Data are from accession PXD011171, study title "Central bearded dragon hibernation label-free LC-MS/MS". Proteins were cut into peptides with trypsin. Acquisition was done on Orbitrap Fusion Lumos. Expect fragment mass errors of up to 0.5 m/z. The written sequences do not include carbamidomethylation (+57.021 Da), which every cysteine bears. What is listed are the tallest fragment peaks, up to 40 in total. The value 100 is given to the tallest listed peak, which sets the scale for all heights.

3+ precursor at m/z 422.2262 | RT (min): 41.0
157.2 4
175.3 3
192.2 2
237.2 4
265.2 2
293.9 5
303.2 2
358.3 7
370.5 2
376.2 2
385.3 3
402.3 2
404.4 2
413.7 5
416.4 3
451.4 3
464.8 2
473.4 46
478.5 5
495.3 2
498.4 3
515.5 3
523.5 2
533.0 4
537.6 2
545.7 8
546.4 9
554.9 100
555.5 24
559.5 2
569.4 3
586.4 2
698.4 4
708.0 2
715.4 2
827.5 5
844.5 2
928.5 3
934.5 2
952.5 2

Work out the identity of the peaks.
- y1 +R, 175.3
- y3 +RA, 402.3
- y4 +L, 515.5
- y5 +A, 586.4
- y5 2+, 293.9
- y6 2+ +E, 358.3
- y7 +E, 844.5
- y8 2+ +T, 473.4
- y9 2+ +Y, 554.9
- b2 +GV, 157.2
- y3-NH3, 385.3
- y4-NH3, 498.4

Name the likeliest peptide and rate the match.
GVYTEEALRAR
Est. probability: 99%
Competing matches: nothing close

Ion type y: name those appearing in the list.
y1, y3, y4, y5, y6, y7, y8 and y9.

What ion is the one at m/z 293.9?
The ion y5 2+ gives the peak at m/z 293.9; it corresponds to the last 5 residues (ALRAR), charge 2+.

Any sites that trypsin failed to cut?
1, located after R9.

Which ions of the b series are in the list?
b2.